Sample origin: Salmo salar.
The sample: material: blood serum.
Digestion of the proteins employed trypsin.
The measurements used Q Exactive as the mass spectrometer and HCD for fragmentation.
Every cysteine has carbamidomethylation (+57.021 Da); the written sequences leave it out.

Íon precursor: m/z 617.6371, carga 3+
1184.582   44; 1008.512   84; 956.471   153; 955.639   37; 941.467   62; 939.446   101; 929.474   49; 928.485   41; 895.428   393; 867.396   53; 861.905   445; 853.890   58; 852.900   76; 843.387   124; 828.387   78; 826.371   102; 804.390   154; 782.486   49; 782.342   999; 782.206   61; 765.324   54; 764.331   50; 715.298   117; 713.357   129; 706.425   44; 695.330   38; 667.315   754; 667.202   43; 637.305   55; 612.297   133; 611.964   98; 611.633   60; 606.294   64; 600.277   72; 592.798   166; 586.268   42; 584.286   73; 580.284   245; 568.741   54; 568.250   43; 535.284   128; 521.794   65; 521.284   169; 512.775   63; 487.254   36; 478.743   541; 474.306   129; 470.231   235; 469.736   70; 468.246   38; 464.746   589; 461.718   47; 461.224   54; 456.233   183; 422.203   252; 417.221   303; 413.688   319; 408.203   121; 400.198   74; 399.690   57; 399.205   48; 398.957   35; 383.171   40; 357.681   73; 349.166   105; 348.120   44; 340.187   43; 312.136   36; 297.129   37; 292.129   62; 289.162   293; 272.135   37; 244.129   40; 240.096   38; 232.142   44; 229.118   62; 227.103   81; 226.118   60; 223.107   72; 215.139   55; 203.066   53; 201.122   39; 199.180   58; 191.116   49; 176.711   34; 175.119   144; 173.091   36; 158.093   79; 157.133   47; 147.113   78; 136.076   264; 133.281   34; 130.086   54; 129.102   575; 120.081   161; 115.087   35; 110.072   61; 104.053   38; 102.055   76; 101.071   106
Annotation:
  782.342 y7
  667.315 y6
  478.743 b8²⁺
  861.905 y15²⁺
  895.428 y8
  413.688 b7-NH3²⁺
  417.221 y4
  289.162 y3
  136.076 imm. Y
  422.203 b7²⁺
  580.284 y5
  470.231 b8-NH3²⁺
  592.798 b10²⁺
  804.390 y14²⁺
  956.471 b8
  175.119 y1
  612.297 parent-NH3³⁺+i
  535.284 b9²⁺
  843.387 b7
  101.071 imm. Q
  349.166 b6-NH3²⁺
  826.371 b7-NH3
  939.446 b8-NH3
  611.964 parent-NH3³⁺
  1008.512 y9
  227.103 b2-NH3
  158.093 y1-NH3
  852.900 y15-H2O²⁺
  102.055 imm. E
  400.198 y4-NH3
  357.681 b6²⁺
  584.286 b10-NH3²⁺
  469.736 b8-H2O²⁺
  292.129 internal YQ
  229.118 internal ID
  226.118 b2-H2O
  611.633 parent-H2O³⁺
  765.324 y7-NH3
  203.066 internal DS
  764.331 y7-H2O
  1184.582 b10
  232.142 y2
  928.485 a8
  244.129 b2
  201.122 internal ID-CO
  272.135 y3-NH3
Top hit: KDGREQELIDSYQGGR
Estimated confidence: 0.99
Runners-up: none close
Modified residues: none | Mass error: -1.3 ppm | Explained intensity: 64% | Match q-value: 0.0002 | Precursor neutral mass: 1849.889 Da | Order not fixed by the main ion series: G3-Q6